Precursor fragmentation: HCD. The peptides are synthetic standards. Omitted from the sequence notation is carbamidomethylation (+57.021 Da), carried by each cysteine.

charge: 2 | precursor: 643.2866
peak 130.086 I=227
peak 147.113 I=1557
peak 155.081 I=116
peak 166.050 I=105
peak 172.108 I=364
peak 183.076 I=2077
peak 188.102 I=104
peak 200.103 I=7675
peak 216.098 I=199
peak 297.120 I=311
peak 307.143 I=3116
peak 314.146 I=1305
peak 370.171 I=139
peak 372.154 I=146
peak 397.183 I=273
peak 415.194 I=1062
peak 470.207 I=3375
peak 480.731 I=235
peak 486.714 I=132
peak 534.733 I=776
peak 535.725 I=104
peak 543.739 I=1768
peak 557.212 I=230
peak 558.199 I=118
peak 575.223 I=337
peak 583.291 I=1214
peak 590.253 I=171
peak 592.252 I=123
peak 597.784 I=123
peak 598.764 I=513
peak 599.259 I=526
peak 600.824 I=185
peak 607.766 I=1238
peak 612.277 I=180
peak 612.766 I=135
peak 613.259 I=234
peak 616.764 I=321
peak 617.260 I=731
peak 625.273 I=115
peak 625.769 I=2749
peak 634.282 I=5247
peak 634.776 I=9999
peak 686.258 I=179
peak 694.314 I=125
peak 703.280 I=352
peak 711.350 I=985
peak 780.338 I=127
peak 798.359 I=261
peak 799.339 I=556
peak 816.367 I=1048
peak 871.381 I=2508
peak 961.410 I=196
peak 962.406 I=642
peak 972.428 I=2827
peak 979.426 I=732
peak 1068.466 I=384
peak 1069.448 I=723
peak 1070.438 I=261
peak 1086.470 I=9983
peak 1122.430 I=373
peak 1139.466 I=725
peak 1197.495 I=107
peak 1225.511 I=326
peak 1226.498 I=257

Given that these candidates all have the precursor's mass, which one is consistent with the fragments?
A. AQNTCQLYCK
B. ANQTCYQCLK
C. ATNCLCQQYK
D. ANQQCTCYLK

Final answer: A, AQNTCQLYCK. How many b and y ions does each candidate match? 19 for A, 10 for B, 3 for C and 8 for D.

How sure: secure, 99%
Labelled peaks: y1-NH3 at 130.086, y1 at 147.113, a2 at 172.108, b2-NH3 at 183.076, int. NT-CO at 188.102, b2 at 200.103, int. NT at 216.098, b3-NH3 at 297.120, y2 at 307.143, b3 at 314.146, b4-H2O at 397.183, b4 at 415.194, y3 at 470.207, y7^2 at 486.714, y8-H2O^2 at 534.733, y8^2 at 543.739, b5-H2O at 557.212, b5-NH3 at 558.199, b5 at 575.223, y4 at 583.291, y9-H2O^2 at 598.764, y9-NH3^2 at 599.259, y9^2 at 607.766, precursor-H2O^2 at 634.282, precursor-NH3^2 at 634.776, b6-NH3 at 686.258, b6 at 703.280, y5 at 711.350, b7-H2O at 798.359, b7-NH3 at 799.339, b7 at 816.367, y6 at 871.381, b8-NH3 at 962.406, y7 at 972.428, b8 at 979.426, y8-H2O at 1068.466, y8-NH3 at 1069.448, y8 at 1086.470, b9-NH3 at 1122.430, b9 at 1139.466, y9-NH3 at 1197.495